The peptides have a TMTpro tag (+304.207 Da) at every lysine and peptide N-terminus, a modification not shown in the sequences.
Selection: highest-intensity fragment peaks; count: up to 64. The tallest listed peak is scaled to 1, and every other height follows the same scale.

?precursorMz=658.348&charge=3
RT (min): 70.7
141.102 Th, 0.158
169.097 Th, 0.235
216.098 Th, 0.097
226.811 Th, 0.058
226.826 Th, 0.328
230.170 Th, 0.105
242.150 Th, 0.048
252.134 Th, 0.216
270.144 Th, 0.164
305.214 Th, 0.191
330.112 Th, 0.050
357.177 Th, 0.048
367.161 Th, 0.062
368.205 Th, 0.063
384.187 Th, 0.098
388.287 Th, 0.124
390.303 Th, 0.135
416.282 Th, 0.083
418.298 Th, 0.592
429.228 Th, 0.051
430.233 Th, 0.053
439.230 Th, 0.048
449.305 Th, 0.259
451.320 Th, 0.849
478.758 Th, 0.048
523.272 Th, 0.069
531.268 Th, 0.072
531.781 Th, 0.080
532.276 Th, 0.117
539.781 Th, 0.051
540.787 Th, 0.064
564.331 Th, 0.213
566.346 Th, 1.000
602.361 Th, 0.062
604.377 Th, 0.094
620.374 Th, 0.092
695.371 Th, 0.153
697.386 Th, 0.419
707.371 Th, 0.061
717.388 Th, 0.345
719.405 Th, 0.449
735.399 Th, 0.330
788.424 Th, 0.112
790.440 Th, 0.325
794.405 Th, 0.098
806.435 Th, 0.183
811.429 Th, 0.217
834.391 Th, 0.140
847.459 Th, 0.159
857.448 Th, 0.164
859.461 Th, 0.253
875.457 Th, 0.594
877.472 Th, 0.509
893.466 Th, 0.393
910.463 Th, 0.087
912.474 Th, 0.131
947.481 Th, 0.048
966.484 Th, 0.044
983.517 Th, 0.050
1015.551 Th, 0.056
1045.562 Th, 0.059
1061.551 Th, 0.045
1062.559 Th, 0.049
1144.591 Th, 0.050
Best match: IWDSSPATNMDK, 0.99
Formula: C74[13C]14H139N17[15N]4O27S; Calculated monoisotopic mass: 1972.0221 Da; Explained intensity: 60%; Bonds covered: 11 of 11; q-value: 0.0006; Protein match: Citrate synthase (B9G79_06715, A0A1Z3N722); Residues: 124-135; Protein's organism: Bdellovibrio bacteriovorus
Matched peaks:
141.102 Th, 0.158 "internal-PA-CO"
169.097 Th, 0.235 "internal-PA"
216.098 Th, 0.097 "internal-TN"
226.811 Th, 0.058 "unassigned"
226.826 Th, 0.328 "unassigned"
230.170 Th, 0.105 "unassigned"
242.150 Th, 0.048 "unassigned"
252.134 Th, 0.216 "internal-PAT-H2O"
270.144 Th, 0.164 "internal-PAT"
305.214 Th, 0.191 "tag ion"
330.112 Th, 0.050 "unassigned"
357.177 Th, 0.048 "internal-SPAT"
367.161 Th, 0.062 "unassigned"
368.205 Th, 0.063 "unassigned"
384.187 Th, 0.098 "internal-PATN"
388.287 Th, 0.124 "unassigned"
390.303 Th, 0.135 "a(1)"
416.282 Th, 0.083 "unassigned"
418.298 Th, 0.592 "b(1)"
429.228 Th, 0.051 "unassigned"
430.233 Th, 0.053 "unassigned"
439.230 Th, 0.048 "unassigned"
449.305 Th, 0.259 "unassigned"
451.320 Th, 0.849 "y(1)"
478.758 Th, 0.048 "unassigned"
523.272 Th, 0.069 "unassigned"
531.268 Th, 0.072 "unassigned"
531.781 Th, 0.080 "y(7)-H2O^2"
532.276 Th, 0.117 "y(7)-NH3^2"
539.781 Th, 0.051 "unassigned"
540.787 Th, 0.064 "y(7)^2"
564.331 Th, 0.213 "unassigned"
566.346 Th, 1.000 "y(2)"
602.361 Th, 0.062 "unassigned"
604.377 Th, 0.094 "b(2)"
620.374 Th, 0.092 "unassigned"
695.371 Th, 0.153 "unassigned"
697.386 Th, 0.419 "y(3)"
707.371 Th, 0.061 "unassigned"
717.388 Th, 0.345 "unassigned"
719.405 Th, 0.449 "b(3)"
735.399 Th, 0.330 "unassigned"
788.424 Th, 0.112 "b(4)-H2O"
790.440 Th, 0.325 "unassigned"
794.405 Th, 0.098 "y(4)-NH3"
806.435 Th, 0.183 "b(4)"
811.429 Th, 0.217 "y(4)"
834.391 Th, 0.140 "unassigned"
847.459 Th, 0.159 "unassigned"
857.448 Th, 0.164 "unassigned"
859.461 Th, 0.253 "unassigned"
875.457 Th, 0.594 "b(5)-H2O"
877.472 Th, 0.509 "unassigned"
893.466 Th, 0.393 "b(5)"
910.463 Th, 0.087 "unassigned"
912.474 Th, 0.131 "y(5)"
947.481 Th, 0.048 "unassigned"
966.484 Th, 0.044 "y(6)-NH3"
983.517 Th, 0.050 "y(6)"
1015.551 Th, 0.056 "unassigned"
1045.562 Th, 0.059 "unassigned"
1061.551 Th, 0.045 "b(7)"
1062.559 Th, 0.049 "y(7)-H2O"
1144.591 Th, 0.050 "b(8)-H2O"

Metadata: Source organism: Bdellovibrio bacteriovorus HD100. Recorded for this sample: strain: HD100 and K-12 MG1655; material: cell pellet; genotype: wild type; medium: Ca/HEPES buffer. Enzyme used for proteolysis: trypsin. Instrument = Orbitrap Fusion Lumos.